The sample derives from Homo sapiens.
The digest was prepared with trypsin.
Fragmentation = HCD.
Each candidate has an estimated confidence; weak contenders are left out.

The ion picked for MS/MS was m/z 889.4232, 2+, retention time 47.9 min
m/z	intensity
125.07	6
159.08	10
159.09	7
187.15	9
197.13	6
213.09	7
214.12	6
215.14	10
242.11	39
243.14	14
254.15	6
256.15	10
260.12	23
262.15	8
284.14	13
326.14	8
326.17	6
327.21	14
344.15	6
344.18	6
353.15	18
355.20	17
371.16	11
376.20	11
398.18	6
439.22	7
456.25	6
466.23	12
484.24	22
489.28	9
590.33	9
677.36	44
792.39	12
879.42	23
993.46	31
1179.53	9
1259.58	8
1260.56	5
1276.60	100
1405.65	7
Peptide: TGTLQ[Deamidated]PWNSDSTLNSR
Reliability: confident
Bond coverage: 13 of 15; Measured neutral mass: 1776.832 Da; Order taken from the database: T1-G2, S15-R16
Matched peaks: 159.08 b2, 159.09 imm W, 187.15 internal TL-CO, 197.13 internal TL-H2O, 215.14 internal TL, 242.11 b3-H2O, 243.14 internal LQ[Deamidated], 256.15 internal PW-CO, 260.12 b3, 262.15 y2, 284.14 internal PW, 326.17 internal TLQ[Deamidated]-H2O, 344.18 internal TLQ[Deamidated], 355.20 b4-H2O, 376.20 y3, 398.18 internal PWN, 484.24 b5-H2O, 489.28 y4, 590.33 y5, 677.36 y6, 792.39 y7, 879.42 y8, 993.46 y9, 1179.53 y10, 1259.58 y11-NH3, 1276.60 y11, 1405.65 y12